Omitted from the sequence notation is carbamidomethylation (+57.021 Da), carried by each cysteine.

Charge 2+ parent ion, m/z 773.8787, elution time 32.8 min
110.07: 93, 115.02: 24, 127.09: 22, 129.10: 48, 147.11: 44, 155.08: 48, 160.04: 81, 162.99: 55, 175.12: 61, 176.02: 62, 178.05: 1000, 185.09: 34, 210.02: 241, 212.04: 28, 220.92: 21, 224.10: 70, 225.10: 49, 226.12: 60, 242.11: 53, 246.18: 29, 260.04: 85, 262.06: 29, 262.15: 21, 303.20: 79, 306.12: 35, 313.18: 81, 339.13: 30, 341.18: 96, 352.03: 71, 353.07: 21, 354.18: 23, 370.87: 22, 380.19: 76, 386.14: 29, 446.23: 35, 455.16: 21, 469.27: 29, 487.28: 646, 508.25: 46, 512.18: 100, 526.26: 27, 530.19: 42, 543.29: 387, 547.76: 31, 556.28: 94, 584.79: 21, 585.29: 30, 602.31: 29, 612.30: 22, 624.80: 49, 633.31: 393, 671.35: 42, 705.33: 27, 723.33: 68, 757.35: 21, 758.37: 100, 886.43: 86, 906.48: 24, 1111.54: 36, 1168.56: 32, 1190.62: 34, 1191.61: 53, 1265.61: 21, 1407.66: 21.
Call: (pyro)-QAVPGPQQSQPPSSR [99%]
PTMs: cyclisation to pyroglutamate on the N-terminus
Molecular formula: C65H103N21O23
Theoretical neutral mass: 1545.7536 Da
Mass error: -6.9 ppm
Backbone bonds with an ion: 10 of 14
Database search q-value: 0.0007
Observed mass: 1545.743 Da
Stretches of unproven order: Q1-V3, P6-Q7, P12-S13
Peak labels: 175.12 y1, 262.15 y2, 446.23 y4, 543.29 y5, 671.35 y6, 758.37 y7, 886.43 y8, 1111.54 y10, 556.28 y10++, 1168.56 y11, 584.79 y11++, 1265.61 y12, 633.31 y12++, 526.26 y5-NH3, 547.76 y10-NH3++, 624.80 y12-NH3++, 155.08 a2, 354.18 internal PQQ, 380.19 internal PGPQ, 508.25 internal PGPQQ, 585.29 y11++ 13C

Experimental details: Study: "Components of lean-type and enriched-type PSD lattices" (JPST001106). Sample conditions: organism: Rattus norvegicus. Protease: trypsin. Instrument used: Q Exactive. Fragmentation used: HCD.